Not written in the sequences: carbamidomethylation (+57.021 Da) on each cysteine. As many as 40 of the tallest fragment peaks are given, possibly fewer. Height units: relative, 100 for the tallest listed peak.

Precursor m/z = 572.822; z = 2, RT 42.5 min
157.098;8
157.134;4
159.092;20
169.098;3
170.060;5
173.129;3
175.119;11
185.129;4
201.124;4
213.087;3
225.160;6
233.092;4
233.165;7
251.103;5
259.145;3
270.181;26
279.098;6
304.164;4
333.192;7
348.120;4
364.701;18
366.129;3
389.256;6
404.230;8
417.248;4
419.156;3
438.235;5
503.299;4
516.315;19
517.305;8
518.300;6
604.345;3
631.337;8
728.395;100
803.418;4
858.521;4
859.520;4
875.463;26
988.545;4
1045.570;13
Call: VGLFPDVLER - 99%
Modifications: none; Molecular formula: C53H85N13O15; Theoretical neutral mass: 1143.6288 Da; Intensity explained: 66%; Backbone bonds with an ion: 9 of 9; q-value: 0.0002
Matched peaks: 157.10 (b2), 175.12 (y1), 213.09 (PD internal), 270.18 (b3), 304.16 (y2), 364.70 (y6++), 389.26 (a4), 417.25 (b4), 438.24 (y7++), 516.32 (y4), 631.34 (y5), 728.40 (b7), 875.46 (y7), 988.55 (y8), 1045.57 (y9)

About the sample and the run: This sample is of Nicotiana benthamiana origin. Conditions of this sample: material: leaf; treatment: biotin labelling; time: 30 min; extract: streptavidin enrichment of biotinylated proteins. Digestion was done with trypsin. Which instrument and fragmentation? Q Exactive and HCD.